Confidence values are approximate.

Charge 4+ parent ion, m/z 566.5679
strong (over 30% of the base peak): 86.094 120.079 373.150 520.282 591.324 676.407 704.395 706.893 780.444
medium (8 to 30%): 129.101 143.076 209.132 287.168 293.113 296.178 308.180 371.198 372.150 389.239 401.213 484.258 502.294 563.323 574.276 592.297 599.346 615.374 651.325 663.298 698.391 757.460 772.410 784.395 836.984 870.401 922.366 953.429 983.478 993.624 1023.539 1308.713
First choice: RSLYALFSQFGHVVDIVALK - 0.90
Modifications: none | Formula: C107H167N27O27 | Calculated mass: 2262.2525 Da | Share of listed intensity explained: 49% | Bonds covered: 6 of 19 | From protein: U2 small nuclear ribonucleoprotein B'' (SNRPB2, P08579) | Precursor neutral mass: 2262.242 Da | Residues the ladder does not order: R1-Y4, S8-Q9, F10-G11, H12-K20
Peaks accounted for: 993.624 is y9; 599.346 is y11++; 706.893 is y13++; 780.444 is y14++; 836.984 is y15++; 520.282 is b4; 591.324 is b5; 704.395 is b6; 129.101 is y1-H2O; 1308.713 is y12-NH3; 698.391 is y13-NH3++; 676.407 is a6; 86.094 is imm(L/I); 120.079 is imm(F)

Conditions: The sample material stems from Homo sapiens. Protease: trypsin. Mass spectrometer: TripleTOF 5600.